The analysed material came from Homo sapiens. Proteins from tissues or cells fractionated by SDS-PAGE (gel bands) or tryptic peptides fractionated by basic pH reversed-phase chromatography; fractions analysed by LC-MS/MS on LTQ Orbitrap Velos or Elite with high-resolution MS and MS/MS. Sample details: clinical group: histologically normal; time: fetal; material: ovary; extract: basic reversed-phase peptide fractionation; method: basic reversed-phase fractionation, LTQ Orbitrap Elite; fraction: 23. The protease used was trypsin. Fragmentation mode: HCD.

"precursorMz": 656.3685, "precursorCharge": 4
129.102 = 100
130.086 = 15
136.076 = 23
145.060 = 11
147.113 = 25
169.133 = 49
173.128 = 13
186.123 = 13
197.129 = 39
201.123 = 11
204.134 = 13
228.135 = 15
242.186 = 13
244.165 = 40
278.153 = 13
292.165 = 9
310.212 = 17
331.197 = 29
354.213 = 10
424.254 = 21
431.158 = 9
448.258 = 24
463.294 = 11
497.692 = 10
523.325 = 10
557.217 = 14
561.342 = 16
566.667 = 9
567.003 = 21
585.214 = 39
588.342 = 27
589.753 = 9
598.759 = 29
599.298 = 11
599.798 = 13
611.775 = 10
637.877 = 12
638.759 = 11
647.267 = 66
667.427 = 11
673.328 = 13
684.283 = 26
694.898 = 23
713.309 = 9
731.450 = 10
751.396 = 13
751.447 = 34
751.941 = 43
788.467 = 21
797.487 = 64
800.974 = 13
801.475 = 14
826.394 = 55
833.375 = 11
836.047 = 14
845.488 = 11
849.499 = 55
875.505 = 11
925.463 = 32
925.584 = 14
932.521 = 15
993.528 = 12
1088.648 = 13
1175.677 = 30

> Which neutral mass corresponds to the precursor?
It is 2621.445 Da, since (m/z − 1.00728) × 4 gives that value.

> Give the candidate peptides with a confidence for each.
LKPDEGGEVPVLNVSYKPQKISPK
How sure: 99%

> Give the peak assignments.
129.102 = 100 y1-18
130.086 = 15 y1-17
136.076 = 23 Y immonium
145.060 = 11 none
147.113 = 25 y1
169.133 = 49 none
173.128 = 13 none
186.123 = 13 none
197.129 = 39 none
201.123 = 11 none
204.134 = 13 none
228.135 = 15 none
242.186 = 13 b2
244.165 = 40 y2
278.153 = 13 none
292.165 = 9 none
310.212 = 17 int. PVL
331.197 = 29 y3
354.213 = 10 int. KPQ
424.254 = 21 int. PVLN
431.158 = 9 none
448.258 = 24 none
463.294 = 11 y8^2
497.692 = 10 none
523.325 = 10 int. PVLNV
557.217 = 14 none
561.342 = 16 none
566.667 = 9 y15^3
567.003 = 21 none
585.214 = 39 int. PDEGGE
588.342 = 27 y10^2
589.753 = 9 none
598.759 = 29 none
599.298 = 11 none
599.798 = 13 none
611.775 = 10 none
637.877 = 12 y11^2
638.759 = 11 none
647.267 = 66 none
667.427 = 11 none
673.328 = 13 none
684.283 = 26 none
694.898 = 23 y12^2
713.309 = 9 none
731.450 = 10 none
751.396 = 13 none
751.447 = 34 y13^2
751.941 = 43 none
788.467 = 21 none
797.487 = 64 y7
800.974 = 13 y14^2
801.475 = 14 y14^2+i
826.394 = 55 b8
833.375 = 11 none
836.047 = 14 none
845.488 = 11 none
849.499 = 55 y15^2
875.505 = 11 none
925.463 = 32 b9
925.584 = 14 y8
932.521 = 15 none
993.528 = 12 none
1088.648 = 13 y9
1175.677 = 30 y10